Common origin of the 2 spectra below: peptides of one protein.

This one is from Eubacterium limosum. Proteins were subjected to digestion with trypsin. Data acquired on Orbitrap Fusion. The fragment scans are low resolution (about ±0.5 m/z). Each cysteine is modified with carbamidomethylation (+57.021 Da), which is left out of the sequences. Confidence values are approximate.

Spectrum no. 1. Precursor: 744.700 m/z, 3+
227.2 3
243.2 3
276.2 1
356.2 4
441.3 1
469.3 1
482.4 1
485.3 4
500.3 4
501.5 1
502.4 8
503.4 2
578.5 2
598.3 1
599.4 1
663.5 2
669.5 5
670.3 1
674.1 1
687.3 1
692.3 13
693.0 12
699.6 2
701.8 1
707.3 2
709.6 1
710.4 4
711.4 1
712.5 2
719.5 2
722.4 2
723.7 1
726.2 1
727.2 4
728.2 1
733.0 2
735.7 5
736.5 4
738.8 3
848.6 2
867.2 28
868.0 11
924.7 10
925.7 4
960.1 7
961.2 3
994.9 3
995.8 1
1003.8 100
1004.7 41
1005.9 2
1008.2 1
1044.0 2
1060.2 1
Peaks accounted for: [(719.5, "y6"), (867.2, "y16++"), (924.7, "y17++"), (960.1, "y18++"), (1003.8, "y19++"), (669.5, "y19+++"), (227.2, "b2"), (500.3, "b5"), (693.0, "b14++"), (738.8, "parent-H2O+++")]
Rank 1: LISADPNGANKSSEECVEIAK
Assignment confidence: very strong

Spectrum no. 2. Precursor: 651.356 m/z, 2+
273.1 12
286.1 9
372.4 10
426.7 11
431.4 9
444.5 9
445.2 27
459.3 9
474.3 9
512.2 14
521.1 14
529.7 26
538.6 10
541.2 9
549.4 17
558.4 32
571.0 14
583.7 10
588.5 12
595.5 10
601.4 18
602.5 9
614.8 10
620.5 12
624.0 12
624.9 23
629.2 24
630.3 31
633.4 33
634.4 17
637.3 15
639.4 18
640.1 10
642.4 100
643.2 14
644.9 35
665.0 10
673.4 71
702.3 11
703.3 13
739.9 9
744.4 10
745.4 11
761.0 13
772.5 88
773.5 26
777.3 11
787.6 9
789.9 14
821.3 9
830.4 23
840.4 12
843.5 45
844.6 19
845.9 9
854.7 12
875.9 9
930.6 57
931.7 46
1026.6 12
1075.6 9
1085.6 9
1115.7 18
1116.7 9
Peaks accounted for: [(445.2, "y4"), (558.4, "y5"), (673.4, "y6"), (772.5, "y7"), (843.5, "y8"), (930.6, "y9"), (1115.7, "y11"), (459.3, "b5"), (744.4, "b8"), (512.2, "b6-H2O"), (642.4, "parent-H2O++"), (773.5, "y7 13C"), (844.6, "y8 13C"), (1116.7, "y11 13C")]
Rank 1: VSGQSAVDINLAK
Assignment confidence: very strong

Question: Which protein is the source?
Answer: Acetyl-CoA decarbonylase/synthase complex subunit delta (acsD, A0AAC9QTQ6).

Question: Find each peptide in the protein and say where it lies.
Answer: LISADPNGANKSSEECVEIAK (93-113), VSGQSAVDINLAK (174-186).

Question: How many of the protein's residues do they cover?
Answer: Covered residues: 34/311 (11%).